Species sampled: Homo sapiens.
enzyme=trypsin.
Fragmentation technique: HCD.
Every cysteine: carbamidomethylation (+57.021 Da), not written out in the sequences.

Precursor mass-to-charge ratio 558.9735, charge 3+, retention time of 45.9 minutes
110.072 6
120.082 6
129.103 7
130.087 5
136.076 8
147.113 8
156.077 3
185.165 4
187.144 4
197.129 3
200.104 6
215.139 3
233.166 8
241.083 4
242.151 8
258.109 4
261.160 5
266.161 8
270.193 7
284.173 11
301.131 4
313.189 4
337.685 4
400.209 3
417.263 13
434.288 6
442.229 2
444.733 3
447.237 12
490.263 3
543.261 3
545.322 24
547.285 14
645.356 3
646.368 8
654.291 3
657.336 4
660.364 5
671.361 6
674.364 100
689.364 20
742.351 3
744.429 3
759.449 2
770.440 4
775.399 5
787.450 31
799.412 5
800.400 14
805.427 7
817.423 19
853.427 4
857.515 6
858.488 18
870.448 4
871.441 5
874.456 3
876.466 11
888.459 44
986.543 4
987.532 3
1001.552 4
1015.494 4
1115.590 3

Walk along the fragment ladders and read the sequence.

Neutral mass 1673.899 Da (precursor m/z 558.9735, 3+).

y ions read from the C-terminal end; the starting point is water plus a proton (19.018):
y1 147.113: +128.095 = K
y2 284.173: +137.060 = H
y3 447.237: +163.064 = Y
y5 689.364: +242.127 = a gap that could be E + L/I, or K + N
y6 817.423: +128.059 = Q
y7 888.459: +71.036 = A
y8 1001.552: +113.093 = L/I
From the end of the y ladder to the whole peptide (MH+): 673.35 = an unassigned stretch

Stepping through the b ions from the N-terminus, beginning from a proton (1.007):
b2 270.193: +269.186 = a gap that could be L/I + R
b3 417.263: +147.070 = F
b4 545.322: +128.059 = Q
b5 674.364: +129.042 = E
b6 787.450: +113.086 = L/I
b7 858.488: +71.038 = A
b8 986.543: +128.055 = Q
b9 1115.590: +129.047 = E

The complement of y 447.237 lies 113.09 from b 1115.590: L/I

Result: [269.186 Da]FQELAQELYHK, incomplete where a mass is shown. L stands for leucine or isoleucine, which have the same mass.

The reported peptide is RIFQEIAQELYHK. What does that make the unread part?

269.186 Da is RI, whose residues add up to 269.185.
The peptide's calculated mass is 1673.889 Da.

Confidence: 99%
Fragment matches: 110.072 -> H immonium, 120.082 -> F immonium, 129.103 -> y1-H2O, 130.087 -> y1-NH3, 136.076 -> Y immonium, 147.113 -> y1, 200.104 -> int. AQ, 233.166 -> int. IF-CO, 258.109 -> int. QE, 261.160 -> int. IF, 266.161 -> y2-H2O, 270.193 -> b2, 284.173 -> y2, 301.131 -> int. YH, 313.189 -> int. IAQ, 337.685 -> b5^2, 400.209 -> y6-H2O^2, 417.263 -> b3, 442.229 -> int. QEIA, 444.733 -> y7^2, 447.237 -> y3, 543.261 -> int. ELYH, 545.322 -> b4, 646.368 -> a5, 657.336 -> b5-NH3, 674.364 -> b5, 689.364 -> y5, 759.449 -> a6, 787.450 -> b6, 799.412 -> y6-H2O, 800.400 -> y6-NH3, 817.423 -> y6, 858.488 -> b7, 870.448 -> y7-H2O, 871.441 -> y7-NH3, 888.459 -> y7, 986.543 -> b8, 1001.552 -> y8, 1115.590 -> b9